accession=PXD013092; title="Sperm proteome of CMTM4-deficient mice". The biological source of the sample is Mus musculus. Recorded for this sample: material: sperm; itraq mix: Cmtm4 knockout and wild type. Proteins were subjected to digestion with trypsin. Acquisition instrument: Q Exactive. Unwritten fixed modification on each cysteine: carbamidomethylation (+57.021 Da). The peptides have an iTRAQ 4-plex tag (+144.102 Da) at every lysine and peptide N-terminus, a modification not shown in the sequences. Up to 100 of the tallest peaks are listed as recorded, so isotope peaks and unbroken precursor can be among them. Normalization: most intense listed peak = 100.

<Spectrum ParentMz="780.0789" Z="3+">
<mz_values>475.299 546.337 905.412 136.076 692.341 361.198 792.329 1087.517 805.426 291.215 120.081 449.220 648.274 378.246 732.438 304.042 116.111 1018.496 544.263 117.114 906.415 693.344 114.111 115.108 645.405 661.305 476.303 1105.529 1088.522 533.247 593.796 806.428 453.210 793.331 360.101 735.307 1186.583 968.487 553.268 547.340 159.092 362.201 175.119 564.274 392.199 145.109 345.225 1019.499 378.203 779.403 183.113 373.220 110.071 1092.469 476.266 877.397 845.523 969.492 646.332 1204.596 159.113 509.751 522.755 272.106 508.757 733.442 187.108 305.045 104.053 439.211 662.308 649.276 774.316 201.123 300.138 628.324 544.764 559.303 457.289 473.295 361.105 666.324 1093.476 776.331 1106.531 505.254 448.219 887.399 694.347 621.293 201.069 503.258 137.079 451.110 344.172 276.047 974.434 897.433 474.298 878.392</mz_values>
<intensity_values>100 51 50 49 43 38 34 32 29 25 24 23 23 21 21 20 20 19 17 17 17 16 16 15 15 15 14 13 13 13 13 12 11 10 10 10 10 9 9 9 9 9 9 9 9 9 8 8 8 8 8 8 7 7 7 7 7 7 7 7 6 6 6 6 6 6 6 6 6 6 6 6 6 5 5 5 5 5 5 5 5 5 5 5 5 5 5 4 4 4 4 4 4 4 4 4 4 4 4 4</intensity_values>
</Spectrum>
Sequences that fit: {"DSWN[+0.9840]SGIISVMSALSVAPSK": "99%"}
Modifications: deamidation on N4
Chemical formula: C97[13C]6H168N24[15N]2O33S
Theoretical neutral mass: 2337.2130 Da
Matched intensity: 54%
Backbone bonds with an ion: 15 of 19
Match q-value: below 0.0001
Protein match: MICOS complex subunit MIC13 (Micos13, Q8R404)
Organism: Mus musculus
Residues the ladder does not order: D1-W3, M11-A13
Annotated peaks: 104.053 imm. M | 114.111 reporter ion | 115.108 reporter ion | 116.111 reporter ion | 117.114 reporter ion | 145.109 tag ion | 159.092 imm. W | 159.113 internal SV-CO | 183.113 internal IS-H2O | 187.108 internal SV | 201.123 internal IS | 291.215 y1+ | 378.246 y2+ | 457.289 y3-H2O+ | 475.299 y3+ | 476.303 y3+ 13C | 505.254 a3+ | 533.247 b3+ | 546.337 y4+ | 547.340 y4+ 13C | 559.303 y10-NH3++ | 645.405 y5+ | 648.274 b4+ | 649.276 b4+ 13C | 732.438 y6+ | 733.442 y6+ 13C | 735.307 b5+ | 774.316 b6-H2O+ | 792.329 b6+ | 793.331 b6+ 13C | 845.523 y7+ | 887.399 b7-H2O+ | 905.412 b7+ | 906.415 b7+ 13C | 1018.496 b8+ | 1019.499 b8+ 13C | 1087.517 b9-H2O+ | 1088.522 b9-H2O+ 13C | 1105.529 b9+ | 1106.531 b9+ 13C | 1186.583 b10-H2O+ | 1204.596 b10+